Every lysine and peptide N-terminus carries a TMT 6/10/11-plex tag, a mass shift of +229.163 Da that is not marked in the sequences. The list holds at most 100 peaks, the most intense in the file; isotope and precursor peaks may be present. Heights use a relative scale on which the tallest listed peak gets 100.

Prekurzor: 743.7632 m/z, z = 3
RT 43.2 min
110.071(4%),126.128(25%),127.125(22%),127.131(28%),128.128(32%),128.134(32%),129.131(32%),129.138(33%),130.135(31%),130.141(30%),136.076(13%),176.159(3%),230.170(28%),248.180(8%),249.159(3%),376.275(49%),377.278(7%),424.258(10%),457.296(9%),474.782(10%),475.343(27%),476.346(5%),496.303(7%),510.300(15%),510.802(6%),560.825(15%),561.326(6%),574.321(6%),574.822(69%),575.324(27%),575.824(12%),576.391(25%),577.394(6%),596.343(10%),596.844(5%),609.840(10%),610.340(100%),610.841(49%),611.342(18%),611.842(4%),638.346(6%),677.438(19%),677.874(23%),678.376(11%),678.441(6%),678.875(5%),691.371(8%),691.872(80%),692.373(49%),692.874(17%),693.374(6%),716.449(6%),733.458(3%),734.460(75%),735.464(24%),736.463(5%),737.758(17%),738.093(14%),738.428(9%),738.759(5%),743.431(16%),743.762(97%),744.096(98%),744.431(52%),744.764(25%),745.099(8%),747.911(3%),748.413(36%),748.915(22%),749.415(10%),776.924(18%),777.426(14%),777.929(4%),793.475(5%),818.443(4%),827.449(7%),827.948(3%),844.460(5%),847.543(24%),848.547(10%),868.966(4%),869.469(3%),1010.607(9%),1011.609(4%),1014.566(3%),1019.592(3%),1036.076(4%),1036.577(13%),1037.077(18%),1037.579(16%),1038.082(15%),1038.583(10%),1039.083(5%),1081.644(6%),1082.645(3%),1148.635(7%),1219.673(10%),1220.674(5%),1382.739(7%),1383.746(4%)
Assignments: 376.275 -> y_1+ +K | 475.343 -> y_2+ +V | 576.391 -> y_3+ +T | 677.438 -> y_4+ +T | 734.460 -> y_5+ +G | 847.543 -> y_6+ +L | 1010.607 -> y_7+ +Y | 1081.644 -> y_8+ +A | 424.258 -> b_3++ +MKE | 474.782 -> b_4++ +T | 1019.592 -> b_5+ +A | 510.300 -> b_5++ | 1148.635 -> b_6+ +E | 574.822 -> b_6++ | 1219.673 -> b_7+ +A | 610.340 -> b_7++ | 1382.739 -> b_8+ +Y | 691.872 -> b_8++ | 748.413 -> b_9++ +L | 776.924 -> b_10++ +G | 827.449 -> b_11++ +T | 716.449 -> y_5-H2O+ | 818.443 -> b_11-H2O++ | 868.966 -> b_12-H2O++ | 737.758 -> p-H2O+++ | 743.762 -> p+++ | 136.076 -> Imm-Y | 230.170 -> whole tag | 126.128 -> reporter ion | 127.125 -> reporter ion | 127.131 -> reporter ion | 128.128 -> reporter ion | 128.134 -> reporter ion | 129.131 -> reporter ion | 129.138 -> reporter ion | 130.135 -> reporter ion | 130.141 -> reporter ion | 377.278 -> y_1+ isotope | 476.346 -> y_2+ isotope | 510.802 -> b_5++ isotope | 575.324 -> b_6++ isotope | 575.824 -> b_6++ 2nd isotope | 577.394 -> y_3+ isotope | 610.841 -> b_7++ isotope | 611.342 -> b_7++ 2nd isotope | 611.842 -> b_7++ 3rd isotope | 678.441 -> y_4+ isotope | 692.373 -> b_8++ isotope | 692.874 -> b_8++ 2nd isotope | 693.374 -> b_8++ 3rd isotope | 735.464 -> y_5+ isotope | 736.463 -> y_5+ 2nd isotope | 738.093 -> p-H2O+++ isotope | 738.428 -> p-H2O+++ 2nd isotope | 738.759 -> p-H2O+++ 3rd isotope | 744.096 -> p+++ isotope | 744.431 -> p+++ 2nd isotope | 744.764 -> p+++ 3rd isotope | 748.915 -> b_9++ isotope | 749.415 -> b_9++ 2nd isotope | 777.426 -> b_10++ isotope | 777.929 -> b_10++ 2nd isotope | 827.948 -> b_11++ isotope | 848.547 -> y_6+ isotope | 869.469 -> b_12-H2O++ isotope | 1011.609 -> y_7+ isotope | 1082.645 -> y_8+ isotope | 1220.674 -> b_7+ isotope | 1383.746 -> b_8+ isotope
Proposed peptide: MKETAEAYLGTTVK (99%)
PTMs: only the fixed ones
Mass error: -0.8 ppm
Intensity explained: 86%
Bonds covered: 11 of 13
Protein: Heat shock 70 kDa protein cognate 4 (HSP70, B5AMI7)
Position in protein: 127-140
Residues whose order the peaks leave open: M1-E3

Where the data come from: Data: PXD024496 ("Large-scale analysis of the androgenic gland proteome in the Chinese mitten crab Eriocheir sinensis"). The biological source of the sample is Eriocheir sinensis. Proteome profiling of the androgenic gland of the Chinese mitten crab, part of a genome project that combined multiple omics to study sexual development. Androgenic gland samples from three crabs were analysed with no experimental groups. Sample details: material: androgenic gland. The digesting enzyme was trypsin. These are HCD spectra acquired on Q Exactive HF.